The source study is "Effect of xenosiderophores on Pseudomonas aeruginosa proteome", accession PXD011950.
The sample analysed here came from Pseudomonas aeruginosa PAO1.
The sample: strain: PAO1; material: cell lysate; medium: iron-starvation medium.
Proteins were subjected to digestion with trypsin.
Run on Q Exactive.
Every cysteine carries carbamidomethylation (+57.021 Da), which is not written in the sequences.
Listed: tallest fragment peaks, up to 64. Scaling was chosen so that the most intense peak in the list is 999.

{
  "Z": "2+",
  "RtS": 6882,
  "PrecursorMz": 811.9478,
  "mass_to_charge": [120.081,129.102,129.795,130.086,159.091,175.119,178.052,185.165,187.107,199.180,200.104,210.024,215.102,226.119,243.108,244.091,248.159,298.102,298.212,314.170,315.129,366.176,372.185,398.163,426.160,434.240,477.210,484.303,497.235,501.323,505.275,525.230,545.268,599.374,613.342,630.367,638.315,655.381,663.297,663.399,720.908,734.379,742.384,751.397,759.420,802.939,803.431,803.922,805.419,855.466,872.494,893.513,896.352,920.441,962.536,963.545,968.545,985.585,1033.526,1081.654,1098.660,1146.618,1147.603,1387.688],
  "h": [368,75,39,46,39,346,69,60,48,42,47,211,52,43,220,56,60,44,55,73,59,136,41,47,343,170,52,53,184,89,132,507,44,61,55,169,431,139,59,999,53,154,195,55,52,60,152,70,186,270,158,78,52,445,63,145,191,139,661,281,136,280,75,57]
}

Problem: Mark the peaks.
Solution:
175.12  y1 +R
501.32  y4 +GRL
630.37  y5 +E
872.49  y7 +LE
985.59  y8 +L
1098.66  y9 +L
599.37  y10(2+) +V
663.40  y11(2+) +Q
720.91  y12(2+) +D
298.10  b3 +(pyro)-QAD
426.16  b4 +Q
525.23  b5 +V
638.32  b6 +L
751.40  b7 +L
484.30  y4-NH3
613.34  y5-NH3
742.38  y6-NH3
855.47  y7-NH3
968.55  y8-NH3
398.16  a4
497.24  a5
802.94  prec-H2O(2+)
803.43  prec-NH3(2+)
244.09  int(DQ)
315.13  int(ADQ)

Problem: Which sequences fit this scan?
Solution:
* (pyro)-QADQVLLLEEGRLR 0.99
Likely also present: FSNQLLDATQAWTK (2+, m/z 811.91): y2 248.16, y3 434.24, b4 477.21, y4 505.28, y6 734.38, y7 805.42, y8 920.44, y9 1033.53, y10 1146.62